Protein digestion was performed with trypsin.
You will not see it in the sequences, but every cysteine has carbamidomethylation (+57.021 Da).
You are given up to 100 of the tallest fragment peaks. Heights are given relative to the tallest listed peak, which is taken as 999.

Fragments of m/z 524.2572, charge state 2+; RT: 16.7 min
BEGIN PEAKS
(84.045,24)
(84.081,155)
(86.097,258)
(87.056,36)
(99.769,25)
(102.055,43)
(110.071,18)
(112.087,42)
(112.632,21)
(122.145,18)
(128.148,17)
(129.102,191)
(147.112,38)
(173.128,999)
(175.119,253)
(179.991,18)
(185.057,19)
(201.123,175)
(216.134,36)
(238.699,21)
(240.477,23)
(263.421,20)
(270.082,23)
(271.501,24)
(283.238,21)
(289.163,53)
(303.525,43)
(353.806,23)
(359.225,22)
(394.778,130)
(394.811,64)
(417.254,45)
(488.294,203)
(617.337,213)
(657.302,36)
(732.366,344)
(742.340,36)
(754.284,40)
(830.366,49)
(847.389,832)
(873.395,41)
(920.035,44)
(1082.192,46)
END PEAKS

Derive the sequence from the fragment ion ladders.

Converting the precursor at m/z 524.2572 (2+) to neutral mass gives 1046.500 Da.

y fragments, read from the C-terminus, starting with one water and one proton (19.018):
y1 175.119: +156.101 = R
y2 289.163: +114.044 = N
y3 417.254: +128.091 = K
y4 488.294: +71.040 = A
y5 617.337: +129.043 = E
y6 732.366: +115.029 = D
y7 847.389: +115.023 = D
Delta (MH+ - last y): 200.12 = a gap that fits L/I + S, or T + V (order open)

We read the b series from the N-terminus, starting from a proton (1.007):
b2 201.123: +200.116 = a gap that fits L/I + S, or T + V (order open)
b(n) 873.395: +672.272 = a gap, left open
Mass difference, last b ion to MH+ minus H2O: 156.10 = R

Putting the steps together: [200.116]DDEAKNR. This is not a full sequence.

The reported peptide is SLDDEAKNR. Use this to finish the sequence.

200.116: SL, 200.116 by calculation
The peptide's calculated mass is 1046.499 Da.

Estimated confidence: very strong
Assigned peaks: 84.05 is immonium E-H2O; 84.08 is immonium K-NH3; 86.10 is immonium L/I; 87.06 is immonium N; 102.06 is immonium E; 112.09 is immonium R-NH3; 173.13 is a_2; 175.12 is y_1; 201.12 is b_2; 289.16 is y_2; 417.25 is y_3; 488.29 is y_4; 617.34 is y_5; 732.37 is y_6; 830.37 is y_7-NH3; 847.39 is y_7; 873.40 is b_8